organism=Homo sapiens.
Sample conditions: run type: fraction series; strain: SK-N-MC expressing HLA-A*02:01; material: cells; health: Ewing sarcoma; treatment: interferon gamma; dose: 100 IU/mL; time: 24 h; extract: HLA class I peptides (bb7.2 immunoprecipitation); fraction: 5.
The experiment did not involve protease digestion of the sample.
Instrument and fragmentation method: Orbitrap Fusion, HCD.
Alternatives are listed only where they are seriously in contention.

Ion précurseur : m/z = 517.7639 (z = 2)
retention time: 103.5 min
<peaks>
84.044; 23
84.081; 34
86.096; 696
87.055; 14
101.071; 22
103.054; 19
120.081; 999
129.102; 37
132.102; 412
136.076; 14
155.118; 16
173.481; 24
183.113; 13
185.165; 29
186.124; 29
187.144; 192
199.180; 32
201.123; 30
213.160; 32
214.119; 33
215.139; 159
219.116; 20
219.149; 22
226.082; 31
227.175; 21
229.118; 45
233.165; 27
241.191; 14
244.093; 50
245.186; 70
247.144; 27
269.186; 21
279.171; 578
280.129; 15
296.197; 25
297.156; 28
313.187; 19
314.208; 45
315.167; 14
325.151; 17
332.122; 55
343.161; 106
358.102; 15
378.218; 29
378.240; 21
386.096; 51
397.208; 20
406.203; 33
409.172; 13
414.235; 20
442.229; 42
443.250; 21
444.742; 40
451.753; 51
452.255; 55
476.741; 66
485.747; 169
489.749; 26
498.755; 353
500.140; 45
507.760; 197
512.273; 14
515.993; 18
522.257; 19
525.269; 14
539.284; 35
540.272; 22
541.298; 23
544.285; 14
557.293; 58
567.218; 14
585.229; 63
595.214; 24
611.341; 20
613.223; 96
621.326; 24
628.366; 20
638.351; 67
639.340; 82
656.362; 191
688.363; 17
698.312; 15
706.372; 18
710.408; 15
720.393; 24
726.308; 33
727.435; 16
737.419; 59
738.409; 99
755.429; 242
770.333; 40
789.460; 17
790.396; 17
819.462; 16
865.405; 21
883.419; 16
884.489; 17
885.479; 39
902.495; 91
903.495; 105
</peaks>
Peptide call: SLLNEMNTL
Conf.: 80%
Lower-ranked matches: n/a
Measured neutral mass: 1033.513 Da
Peaks accounted for:
84.044  E-H2O immonium
86.096  L/I immonium
87.055  N immonium
132.102  y1
183.113  b2-H2O
201.123  b2
215.139  y2-H2O
296.197  b3-H2O
314.208  b3
539.284  b5-H2O
540.272  b5-NH3
557.293  b5